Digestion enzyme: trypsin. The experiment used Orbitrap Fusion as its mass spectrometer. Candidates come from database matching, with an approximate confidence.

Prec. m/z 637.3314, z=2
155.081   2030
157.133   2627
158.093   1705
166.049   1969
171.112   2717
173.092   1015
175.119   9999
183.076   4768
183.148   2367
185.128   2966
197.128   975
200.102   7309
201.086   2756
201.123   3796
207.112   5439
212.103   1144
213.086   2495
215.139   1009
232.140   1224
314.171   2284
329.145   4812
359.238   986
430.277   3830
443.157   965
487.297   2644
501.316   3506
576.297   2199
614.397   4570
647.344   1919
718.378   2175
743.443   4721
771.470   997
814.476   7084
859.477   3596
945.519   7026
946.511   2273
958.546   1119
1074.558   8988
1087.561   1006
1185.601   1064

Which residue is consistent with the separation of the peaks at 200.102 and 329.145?
Delta = 129.043; match: glutamate (E) (residue mass 129.043).

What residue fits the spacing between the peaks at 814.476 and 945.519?
A difference of 131.043 is observed; it matches methionine (M), residue mass 131.040.

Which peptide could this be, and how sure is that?
AQEMAELAAALR (99%)

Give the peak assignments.
175.119,y1
359.238,y3
430.277,y4
501.316,y5
614.397,y6
743.443,y7
814.476,y8
945.519,y9
1074.558,y10
200.102,b2
329.145,b3
158.093,y1-NH3
1185.601,y11-NH3
183.076,b2-NH3
443.157,b4-NH3
157.133,int. LA-CO
173.092,int. AE-CO
185.128,int. LA
201.086,int. AE
314.171,int. AEL

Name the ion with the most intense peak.
Peak m/z 175.119 -> y1: the last residue (R), charge 1+.

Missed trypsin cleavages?
Missed sites: 0.